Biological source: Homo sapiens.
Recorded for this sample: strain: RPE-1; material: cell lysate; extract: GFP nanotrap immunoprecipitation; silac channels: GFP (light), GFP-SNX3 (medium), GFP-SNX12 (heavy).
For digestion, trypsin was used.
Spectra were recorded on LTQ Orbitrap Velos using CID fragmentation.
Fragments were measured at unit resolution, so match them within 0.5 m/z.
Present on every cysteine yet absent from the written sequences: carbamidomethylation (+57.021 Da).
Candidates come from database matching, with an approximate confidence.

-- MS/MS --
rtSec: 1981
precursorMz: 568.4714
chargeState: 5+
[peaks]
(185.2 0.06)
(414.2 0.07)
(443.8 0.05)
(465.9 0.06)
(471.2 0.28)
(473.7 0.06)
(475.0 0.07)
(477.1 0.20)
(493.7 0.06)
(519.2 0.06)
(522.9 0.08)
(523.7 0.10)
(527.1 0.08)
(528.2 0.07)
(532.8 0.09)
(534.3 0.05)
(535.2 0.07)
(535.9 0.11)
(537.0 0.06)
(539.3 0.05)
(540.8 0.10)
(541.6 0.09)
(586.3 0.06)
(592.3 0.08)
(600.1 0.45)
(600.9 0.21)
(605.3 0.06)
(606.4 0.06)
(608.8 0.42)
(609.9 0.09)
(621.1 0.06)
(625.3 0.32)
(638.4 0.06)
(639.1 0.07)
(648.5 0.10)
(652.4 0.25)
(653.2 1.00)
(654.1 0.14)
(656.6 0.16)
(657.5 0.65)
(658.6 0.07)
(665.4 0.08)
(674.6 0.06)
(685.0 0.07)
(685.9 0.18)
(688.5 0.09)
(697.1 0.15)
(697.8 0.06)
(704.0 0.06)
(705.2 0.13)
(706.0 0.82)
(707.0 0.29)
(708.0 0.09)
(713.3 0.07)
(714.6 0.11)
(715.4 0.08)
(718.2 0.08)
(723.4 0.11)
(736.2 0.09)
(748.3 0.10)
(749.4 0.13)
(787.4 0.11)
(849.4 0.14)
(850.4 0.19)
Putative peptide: VIQWCTHHK[Label:13C(6)15N(2)]DDPPPPEDDENK[Label:13C(6)15N(2)]EK[Label:13C(6)15N(2)]
Probability correct: 0.60
Observed mass: 2837.321 Da
Peaks accounted for:
534.3 y4
608.8 y10++
706.0 y12++
600.1 b9++
477.1 b11+++
185.2 a2
471.2 y12+++ or b11-H2O+++
657.5 y11++ or b10++